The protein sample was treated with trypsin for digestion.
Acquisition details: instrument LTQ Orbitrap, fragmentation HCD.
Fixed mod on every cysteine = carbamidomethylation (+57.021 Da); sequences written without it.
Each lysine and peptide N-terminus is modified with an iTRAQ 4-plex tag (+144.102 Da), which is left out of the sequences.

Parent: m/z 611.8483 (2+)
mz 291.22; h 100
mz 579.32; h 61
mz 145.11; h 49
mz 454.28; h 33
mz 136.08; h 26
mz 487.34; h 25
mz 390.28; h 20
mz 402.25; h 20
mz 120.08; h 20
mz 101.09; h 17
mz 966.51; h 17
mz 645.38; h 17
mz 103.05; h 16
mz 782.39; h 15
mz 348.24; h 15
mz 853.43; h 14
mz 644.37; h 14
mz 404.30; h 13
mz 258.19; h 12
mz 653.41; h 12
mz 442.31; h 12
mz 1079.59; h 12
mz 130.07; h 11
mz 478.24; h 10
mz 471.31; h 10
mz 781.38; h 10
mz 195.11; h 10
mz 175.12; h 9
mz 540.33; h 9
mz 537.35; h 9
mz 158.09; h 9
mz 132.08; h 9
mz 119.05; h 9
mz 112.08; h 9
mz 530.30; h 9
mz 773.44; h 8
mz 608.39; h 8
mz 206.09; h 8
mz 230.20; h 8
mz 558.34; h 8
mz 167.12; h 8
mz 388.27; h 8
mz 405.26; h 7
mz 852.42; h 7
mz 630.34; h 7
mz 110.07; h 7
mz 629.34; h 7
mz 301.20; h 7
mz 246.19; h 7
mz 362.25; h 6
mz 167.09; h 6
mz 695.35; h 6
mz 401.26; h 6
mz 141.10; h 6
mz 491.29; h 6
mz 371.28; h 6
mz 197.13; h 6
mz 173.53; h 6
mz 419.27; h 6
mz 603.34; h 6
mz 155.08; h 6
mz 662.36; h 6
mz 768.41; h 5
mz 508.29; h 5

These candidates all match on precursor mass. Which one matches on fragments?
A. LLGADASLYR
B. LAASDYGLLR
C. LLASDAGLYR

Chosen: C (LLASDAGLYR).

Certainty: very high, 99%
Labelled peaks: imm Y 136.08; whole tag 145.11; y1-NH3 158.09; y1 175.12; a1 230.20; b1 258.19; b2 371.28; b3 442.31; y4 508.29; y5 579.32; b5 644.37; y7 781.38; y8 852.42